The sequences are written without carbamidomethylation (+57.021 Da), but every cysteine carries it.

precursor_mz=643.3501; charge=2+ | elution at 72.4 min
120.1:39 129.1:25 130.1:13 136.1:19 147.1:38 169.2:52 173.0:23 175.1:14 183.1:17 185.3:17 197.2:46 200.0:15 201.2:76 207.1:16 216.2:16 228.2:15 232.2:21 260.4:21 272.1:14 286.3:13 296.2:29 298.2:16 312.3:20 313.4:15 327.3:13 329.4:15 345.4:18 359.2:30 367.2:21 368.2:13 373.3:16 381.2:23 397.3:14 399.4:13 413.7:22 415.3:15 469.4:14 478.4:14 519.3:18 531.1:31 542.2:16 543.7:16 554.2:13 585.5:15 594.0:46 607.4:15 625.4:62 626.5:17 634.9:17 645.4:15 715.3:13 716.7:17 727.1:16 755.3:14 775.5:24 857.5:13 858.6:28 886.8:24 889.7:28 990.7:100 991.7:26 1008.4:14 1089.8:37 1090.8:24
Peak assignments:
169.2	a2
175.1	y1
197.2	b2
232.2	y2
296.2	b3
397.3	b4
531.1	y5
594.0	y11^2
625.4	b6-NH3
626.5	b6-NH3+i
755.3	b7
775.5	y7
889.7	y8
990.7	y9
991.7	y9+i
1089.8	y10
1090.8	y10+i
First choice: VPVTNMLLGEGR
Probability correct: 99%
Alternative assignments: nothing close
Mods: none | Elemental formula: C55H96N16O17S | Mass error: -0.3 ppm | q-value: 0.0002

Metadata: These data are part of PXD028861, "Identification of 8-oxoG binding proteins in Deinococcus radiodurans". The origin of the sample is Deinococcus radiodurans R1 = ATCC 13939 = DSM 20539. Conditions of this sample: strain: R1 (ATCC 13939); material: whole-cell lysate; genotype: wild type; treatment: 8-oxoG-modified RNA bait; medium: TGY; time: harvested at OD600 0.8; extract: RNA affinity pull-down eluate. Digestion of the proteins employed trypsin. The spectra were recorded with HCD fragmentation. Fragments were measured at unit resolution, so match them within 0.5 m/z.